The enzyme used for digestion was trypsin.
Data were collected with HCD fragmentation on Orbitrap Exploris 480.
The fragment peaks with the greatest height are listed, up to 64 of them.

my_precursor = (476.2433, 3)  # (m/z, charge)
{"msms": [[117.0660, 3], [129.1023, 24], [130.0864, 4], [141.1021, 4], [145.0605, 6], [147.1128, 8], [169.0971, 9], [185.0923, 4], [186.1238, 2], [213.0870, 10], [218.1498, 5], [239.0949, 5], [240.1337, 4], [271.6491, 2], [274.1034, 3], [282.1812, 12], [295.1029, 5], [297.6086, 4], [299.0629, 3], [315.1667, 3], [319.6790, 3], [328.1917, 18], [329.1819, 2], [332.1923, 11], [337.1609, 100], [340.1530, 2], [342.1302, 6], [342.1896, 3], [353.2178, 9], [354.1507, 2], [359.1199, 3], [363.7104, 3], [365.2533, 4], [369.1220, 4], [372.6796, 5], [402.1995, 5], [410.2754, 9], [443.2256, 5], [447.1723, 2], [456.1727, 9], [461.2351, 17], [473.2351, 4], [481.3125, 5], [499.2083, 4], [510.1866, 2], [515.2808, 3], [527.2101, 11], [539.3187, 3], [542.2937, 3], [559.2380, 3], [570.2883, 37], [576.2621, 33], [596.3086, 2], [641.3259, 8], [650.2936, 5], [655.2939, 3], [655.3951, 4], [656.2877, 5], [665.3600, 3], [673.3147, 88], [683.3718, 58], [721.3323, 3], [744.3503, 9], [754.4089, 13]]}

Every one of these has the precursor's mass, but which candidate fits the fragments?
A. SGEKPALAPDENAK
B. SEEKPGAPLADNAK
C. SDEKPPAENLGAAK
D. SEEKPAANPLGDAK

Option A. b and y ion matches: 16 for A, 3 for B, 2 for C and 2 for D.

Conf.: firm
Peak assignments: 117.0660 a2+, 129.1023 y1-H2O+, 130.0864 y1-NH3+, 141.1021 int. PA-CO, 145.0605 b2+, 147.1128 y1+, 169.0971 int. PA, 185.0923 int. PD-CO, 213.0870 int. PD, 218.1498 y2+, 274.1034 b3+, 282.1812 int. PAL, 315.1667 y3-NH3+, 332.1923 y3+, 337.1609 y6++, 342.1302 int. PDE, 342.1896 b7++, 353.2178 int. PALA, 359.1199 int. DEN, 372.6796 y7++, 402.1995 b4+, 410.2754 int. KPAL, 443.2256 y4-H2O+, 456.1727 int. PDEN, 461.2351 y4+, 527.2101 int. PDENA, 542.2937 a6+, 559.2380 y5-NH3+, 570.2883 b6+, 576.2621 y5+, 656.2877 y6-NH3+, 665.3600 b7-H2O+, 673.3147 y6+, 683.3718 b7+, 744.3503 y7+, 754.4089 b8+